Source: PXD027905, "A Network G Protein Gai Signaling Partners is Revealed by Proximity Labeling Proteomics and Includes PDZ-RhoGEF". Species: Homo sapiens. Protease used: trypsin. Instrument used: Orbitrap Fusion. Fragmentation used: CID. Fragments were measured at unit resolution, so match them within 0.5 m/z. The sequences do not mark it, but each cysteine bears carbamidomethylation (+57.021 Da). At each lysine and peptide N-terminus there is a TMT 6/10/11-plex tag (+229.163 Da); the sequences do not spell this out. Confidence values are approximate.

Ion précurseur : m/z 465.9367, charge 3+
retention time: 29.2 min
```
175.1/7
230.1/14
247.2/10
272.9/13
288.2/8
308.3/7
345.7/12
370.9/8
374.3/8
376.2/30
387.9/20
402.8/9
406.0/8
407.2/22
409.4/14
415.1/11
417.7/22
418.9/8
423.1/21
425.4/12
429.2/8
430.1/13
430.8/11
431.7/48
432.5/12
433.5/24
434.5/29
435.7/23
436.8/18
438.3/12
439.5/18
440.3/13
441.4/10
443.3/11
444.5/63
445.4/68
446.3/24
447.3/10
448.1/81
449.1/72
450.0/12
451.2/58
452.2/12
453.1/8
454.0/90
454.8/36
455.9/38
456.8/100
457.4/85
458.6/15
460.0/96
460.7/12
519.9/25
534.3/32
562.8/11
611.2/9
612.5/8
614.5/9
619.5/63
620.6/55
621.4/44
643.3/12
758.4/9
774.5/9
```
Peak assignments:
- 376.2: y1 +K
- 534.3: y3 +AS
- 621.4: y4 +S
- 457.4: b2 +RA
- 272.9: b3^2+ +S
- 431.7: b7^2+
- 374.3: y6-H2O^2+
- 429.2: a2
- 460.0: precursor-H2O^3+
- 458.6: b2 M+1
Potential peptides: {"RASSSGSASK": "98%"}
Mods: only the fixed ones | Molecular formula: C51[13C]8H104N16[15N]2O20 | Theoretical neutral mass: 1394.7883 Da | Protein: Microtubule-associated protein RP/EB family member 2 (MAPRE2, Q15555) | Position in protein: 226-235 | Neutral mass: 1394.788 Da | Residues the ladder does not order: R1-A2, S4-G6, A8-S9